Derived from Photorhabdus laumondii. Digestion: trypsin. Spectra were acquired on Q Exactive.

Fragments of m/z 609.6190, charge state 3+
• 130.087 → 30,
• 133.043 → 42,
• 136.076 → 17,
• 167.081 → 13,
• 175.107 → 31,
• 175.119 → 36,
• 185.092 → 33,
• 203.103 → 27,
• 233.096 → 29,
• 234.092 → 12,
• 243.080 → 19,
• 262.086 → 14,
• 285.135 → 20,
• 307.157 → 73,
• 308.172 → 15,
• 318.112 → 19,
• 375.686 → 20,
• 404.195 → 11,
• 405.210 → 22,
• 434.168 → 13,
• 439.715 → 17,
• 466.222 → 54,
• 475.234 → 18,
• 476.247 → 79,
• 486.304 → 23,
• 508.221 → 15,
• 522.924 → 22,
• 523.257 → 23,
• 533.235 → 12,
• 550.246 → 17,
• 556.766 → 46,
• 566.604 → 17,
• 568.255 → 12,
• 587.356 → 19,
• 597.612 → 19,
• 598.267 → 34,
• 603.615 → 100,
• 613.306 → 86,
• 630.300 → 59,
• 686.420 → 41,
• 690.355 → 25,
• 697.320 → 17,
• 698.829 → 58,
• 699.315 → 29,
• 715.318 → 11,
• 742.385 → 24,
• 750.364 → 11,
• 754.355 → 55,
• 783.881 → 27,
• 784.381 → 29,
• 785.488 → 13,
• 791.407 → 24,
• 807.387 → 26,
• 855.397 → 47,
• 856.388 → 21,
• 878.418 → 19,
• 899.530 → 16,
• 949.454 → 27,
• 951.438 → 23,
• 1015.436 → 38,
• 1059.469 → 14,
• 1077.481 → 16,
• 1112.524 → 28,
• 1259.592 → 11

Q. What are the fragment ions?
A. y1 +R = 175.119; y3 +TE = 405.210; y4 +A = 476.247; y5 +H = 613.306; y5++ = 307.157; y6 +H = 750.364; y6++ = 375.686; y7 +G = 807.387; y7++ = 404.195; y8++ +A = 439.715; y10 +YA = 1112.524; y10++ = 556.766; y11 +F = 1259.592; y11++ = 630.300; y12++ +H = 698.829; y14++ +GL = 783.881; y14+++ = 522.924; y15+++ +M = 566.604; b3 +EMG = 318.112; b5 +LH = 568.255; b6 +F = 715.318; b10 = 1077.481; b2-H2O = 243.080; b5-H2O = 550.246; b6-H2O = 697.320; b10-H2O = 1059.469; a2 = 233.096; parent-H2O+++ = 603.615; HF internal = 285.135; GLH internal = 308.172; imm Y = 136.076; y14+++ isotope = 523.257; y14++ isotope = 784.381

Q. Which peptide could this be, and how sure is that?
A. EMGLHFYAAGHHATER [0.99]
Likely interfering peptide: DGFNVVTPNKK, charge 2, m/z 609.83; its peaks: b4 = 434.168; y4 = 486.304; b5 = 533.235; y5 = 587.356; y6 = 686.420; y7 = 785.488; y8 = 899.530